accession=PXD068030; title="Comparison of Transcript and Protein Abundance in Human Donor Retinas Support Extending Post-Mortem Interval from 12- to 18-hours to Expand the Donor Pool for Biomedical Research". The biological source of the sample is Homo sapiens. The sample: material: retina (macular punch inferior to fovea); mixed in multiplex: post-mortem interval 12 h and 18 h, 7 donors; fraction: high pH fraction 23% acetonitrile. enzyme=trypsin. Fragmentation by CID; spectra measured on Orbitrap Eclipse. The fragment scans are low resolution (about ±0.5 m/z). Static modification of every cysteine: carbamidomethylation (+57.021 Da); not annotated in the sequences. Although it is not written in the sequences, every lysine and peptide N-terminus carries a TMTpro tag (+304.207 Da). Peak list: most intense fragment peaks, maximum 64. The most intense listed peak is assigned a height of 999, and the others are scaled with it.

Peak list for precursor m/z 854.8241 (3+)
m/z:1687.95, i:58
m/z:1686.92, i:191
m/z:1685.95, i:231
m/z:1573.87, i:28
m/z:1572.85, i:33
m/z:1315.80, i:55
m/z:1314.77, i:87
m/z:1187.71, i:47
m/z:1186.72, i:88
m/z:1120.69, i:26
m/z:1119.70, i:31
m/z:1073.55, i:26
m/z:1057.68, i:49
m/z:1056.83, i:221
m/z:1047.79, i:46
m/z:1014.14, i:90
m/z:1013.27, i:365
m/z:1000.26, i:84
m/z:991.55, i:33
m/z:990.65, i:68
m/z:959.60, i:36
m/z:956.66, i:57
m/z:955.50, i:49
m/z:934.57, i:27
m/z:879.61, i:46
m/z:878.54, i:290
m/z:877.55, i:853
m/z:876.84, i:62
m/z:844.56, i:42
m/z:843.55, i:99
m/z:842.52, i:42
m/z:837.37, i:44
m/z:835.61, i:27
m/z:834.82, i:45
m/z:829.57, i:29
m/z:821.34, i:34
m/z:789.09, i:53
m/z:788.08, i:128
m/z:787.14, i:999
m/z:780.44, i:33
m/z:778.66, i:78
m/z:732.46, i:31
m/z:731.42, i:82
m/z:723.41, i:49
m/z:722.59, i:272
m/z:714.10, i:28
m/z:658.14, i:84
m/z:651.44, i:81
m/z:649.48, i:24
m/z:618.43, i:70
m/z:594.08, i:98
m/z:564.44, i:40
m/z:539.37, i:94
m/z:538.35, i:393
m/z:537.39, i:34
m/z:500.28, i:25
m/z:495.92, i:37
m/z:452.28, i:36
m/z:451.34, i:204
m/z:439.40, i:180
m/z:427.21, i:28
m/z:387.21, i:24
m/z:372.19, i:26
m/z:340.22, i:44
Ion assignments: y1 +K 451.34 | y2 +S 538.35 | y3 +I 651.44 | y4 +E 780.44 | y5 +P 877.55 | y5++ 439.40 | y6 +L 990.65 | y6++ 495.92 | y7 +E 1119.70 | b3 +EAI 618.43 | b4 +I 731.42 | b6 +LD 959.60 | b7 +N 1073.55 | b8 +L 1186.72 | b8++ 594.08 | b9 +Q 1314.77 | b9++ 658.14 | b10++ +E 722.59 | b11 +E 1572.85 | b11++ 787.14 | b12 +L 1685.95 | b12++ 843.55 | b14++ +PE 956.66 | b15++ +I 1013.27 | b16++ +S 1056.83 | y1 M+1 452.28 | y2 M+1 539.37 | b4 M+1 732.46 | y5 M+1 878.54 | y6 M+1 991.55 | y7 M+1 1120.69 | b8 M+1 1187.71 | b9 M+1 1315.80 | b11 M+1 1573.87 | b12 M+1 1686.92
Sequence: EAIILDNLQEELPEISK
Est. probability: 99%
Mods: only the fixed ones
Elemental formula: C102[13C]14H194N22[15N]4O37
Intensity explained: 80%
Protein's organism: Homo sapiens
Observed mass: 2561.450 Da
Residues whose order the peaks leave open: E1-I3, L5-D6